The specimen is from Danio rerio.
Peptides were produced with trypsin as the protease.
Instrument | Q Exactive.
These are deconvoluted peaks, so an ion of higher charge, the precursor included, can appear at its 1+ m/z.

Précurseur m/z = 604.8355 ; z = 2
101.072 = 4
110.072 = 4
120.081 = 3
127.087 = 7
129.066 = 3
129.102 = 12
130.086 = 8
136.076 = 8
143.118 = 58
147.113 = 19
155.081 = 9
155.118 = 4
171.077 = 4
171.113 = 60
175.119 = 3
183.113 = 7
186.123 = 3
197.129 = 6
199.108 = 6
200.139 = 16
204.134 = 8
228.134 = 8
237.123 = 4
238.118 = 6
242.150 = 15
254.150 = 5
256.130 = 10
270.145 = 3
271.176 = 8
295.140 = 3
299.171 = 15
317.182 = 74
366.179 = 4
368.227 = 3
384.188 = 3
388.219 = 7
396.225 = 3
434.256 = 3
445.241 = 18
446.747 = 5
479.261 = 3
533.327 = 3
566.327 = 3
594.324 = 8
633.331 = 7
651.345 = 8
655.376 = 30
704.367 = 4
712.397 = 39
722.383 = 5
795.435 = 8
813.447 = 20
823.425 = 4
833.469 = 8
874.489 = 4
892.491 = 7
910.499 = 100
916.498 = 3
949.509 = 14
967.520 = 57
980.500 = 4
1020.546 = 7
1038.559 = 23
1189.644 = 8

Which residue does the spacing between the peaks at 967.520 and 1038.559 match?
The gap amounts to 71.039; the matching residue is alanine (A) at residue mass 71.037.

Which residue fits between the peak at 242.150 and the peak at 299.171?
Gap: 57.021 | Match: glycine (G) | Residue mass: 57.021

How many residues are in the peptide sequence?
14 residues long.

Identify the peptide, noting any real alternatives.
GLAGPTGPLGAP(+15.99)GK [90%]

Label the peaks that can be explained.
910.50 y10; 317.18 y3; 171.11 b2; 143.12 a2; 967.52 y11; 712.40 y8; 655.38 y7; 1038.56 y12; 813.45 y9; 147.11 y1; 445.24 y5; 299.17 b4; 242.15 b3; 949.51 y11-H2O; 129.10 y1-H2O; 256.13 int. GPT; 155.08 int. GP; 130.09 y1-NH3; 795.44 y9-H2O; 204.13 y2; 271.18 a4; 651.35 b8; 633.33 b8-H2O; 1020.55 y12-H2O; 127.09 int. GP-CO; 388.22 y4; 892.49 b11; 199.11 int. PT; 238.12 int. GPT-H2O; 446.75 y10-H2O++; 101.07 int. AG-CO; 171.08 int. P(+15.99)G; 186.12 y2-H2O; 129.07 int. AG; 479.26 b6-H2O; 368.23 a5; 396.23 b5

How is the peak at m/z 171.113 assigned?
m/z: 171.113 | Ion: b2 | Description: the first 2 residues (GL), charge 1+

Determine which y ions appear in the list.
y1, y2, y3, y4, y5, y7, y8, y9, y10, y11 and y12.